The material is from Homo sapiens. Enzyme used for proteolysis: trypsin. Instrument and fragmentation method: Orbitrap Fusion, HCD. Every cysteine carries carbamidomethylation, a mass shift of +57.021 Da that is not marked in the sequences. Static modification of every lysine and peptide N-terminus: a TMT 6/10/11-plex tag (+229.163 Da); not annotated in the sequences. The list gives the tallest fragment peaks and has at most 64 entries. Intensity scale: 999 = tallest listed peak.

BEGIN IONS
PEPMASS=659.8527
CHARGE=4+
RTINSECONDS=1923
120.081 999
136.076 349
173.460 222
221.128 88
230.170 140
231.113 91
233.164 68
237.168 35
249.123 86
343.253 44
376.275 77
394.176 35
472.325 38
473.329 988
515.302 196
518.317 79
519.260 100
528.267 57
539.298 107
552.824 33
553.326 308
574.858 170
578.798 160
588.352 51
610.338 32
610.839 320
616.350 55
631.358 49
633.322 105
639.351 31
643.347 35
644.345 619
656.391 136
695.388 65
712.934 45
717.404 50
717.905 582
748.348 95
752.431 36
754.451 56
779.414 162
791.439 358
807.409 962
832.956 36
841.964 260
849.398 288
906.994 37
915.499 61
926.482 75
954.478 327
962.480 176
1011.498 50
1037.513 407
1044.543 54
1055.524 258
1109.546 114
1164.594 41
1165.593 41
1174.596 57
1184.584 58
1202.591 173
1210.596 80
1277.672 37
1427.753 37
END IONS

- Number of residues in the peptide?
  Length: 16 residues.

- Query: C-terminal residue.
  It is lysine (K).

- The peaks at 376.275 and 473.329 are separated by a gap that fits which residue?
  The match is proline (P): gap 97.054, residue mass 97.053.

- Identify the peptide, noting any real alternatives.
  IGDEYFTFITDCKDPK, 0.99

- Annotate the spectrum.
  - 120.081: immonium F
- 473.329: y2
- 807.409: b5
- 644.345: b4
- 717.905: y8 2+
- 1037.513: b7-H2O
- 791.439: y9 2+
- 136.076: immonium Y
- 954.478: b6
- 610.839: y6 2+
- 553.326: y5 2+
- 841.964: y10 2+
- 1055.524: b7
- 515.302: b3
- 1202.591: b8
- 779.414: a5
- 230.170: whole tag
- 633.322: internal-DCK
- 748.348: internal-DCKD
- 231.113: internal-FT-H2O
- 221.128: internal-FT-CO
- 249.123: internal-FT
- 376.275: y1
- 926.482: a6
- 915.499: y11 2+
- 1184.584: b8-H2O
- 1174.596: a8
- 616.350: a4
- 588.352: y3
- 343.253: b1
- 832.956: y10-H2O 2+
- 237.168: y2 2+

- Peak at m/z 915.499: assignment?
  m/z 915.499 is identified as y11 2+, representing the last 11 residues (FTFITDCKDPK), charge 2+.

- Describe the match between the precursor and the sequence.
  The calculated value is m/z 659.8526, and the resulting error is +0.2 ppm.

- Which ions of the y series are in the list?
  y1, y2, y3, y5, y6, y8, y9, y10 and y11.

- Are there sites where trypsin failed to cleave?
  The chain stayed uncut after K13, which makes 1.